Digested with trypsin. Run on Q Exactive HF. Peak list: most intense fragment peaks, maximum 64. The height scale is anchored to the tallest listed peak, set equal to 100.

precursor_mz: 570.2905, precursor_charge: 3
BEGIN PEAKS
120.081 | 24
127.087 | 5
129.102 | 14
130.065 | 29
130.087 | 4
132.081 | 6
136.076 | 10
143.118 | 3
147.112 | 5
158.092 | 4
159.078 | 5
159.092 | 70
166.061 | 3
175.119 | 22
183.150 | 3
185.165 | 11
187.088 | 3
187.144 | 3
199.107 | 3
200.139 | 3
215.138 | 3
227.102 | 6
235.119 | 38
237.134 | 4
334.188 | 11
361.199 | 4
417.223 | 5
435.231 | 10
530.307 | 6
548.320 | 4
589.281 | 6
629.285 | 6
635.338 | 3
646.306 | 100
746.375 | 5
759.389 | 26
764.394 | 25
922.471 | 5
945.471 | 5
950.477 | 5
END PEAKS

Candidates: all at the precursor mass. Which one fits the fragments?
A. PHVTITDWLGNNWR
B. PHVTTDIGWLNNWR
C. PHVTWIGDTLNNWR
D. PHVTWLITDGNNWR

Selected: A, PHVTITDWLGNNWR. Totals of matched b and y ions: 12 for A, 8 for B, 6 for C and 7 for D.

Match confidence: almost certain, 99%
Labelled peaks: 158.092 [y1-NH3], 159.092 [imm. W], 175.119 [y1], 187.144 [int. TI-CO], 215.138 [int. TI], 235.119 [b2], 237.134 [int. HV], 334.188 [b3], 361.199 [y2], 417.223 [b4-H2O], 435.231 [b4], 530.307 [b5-H2O], 548.320 [b5], 589.281 [y4], 629.285 [y5-NH3], 646.306 [y5], 759.389 [y6], 764.394 [b7], 945.471 [y7], 950.477 [b8]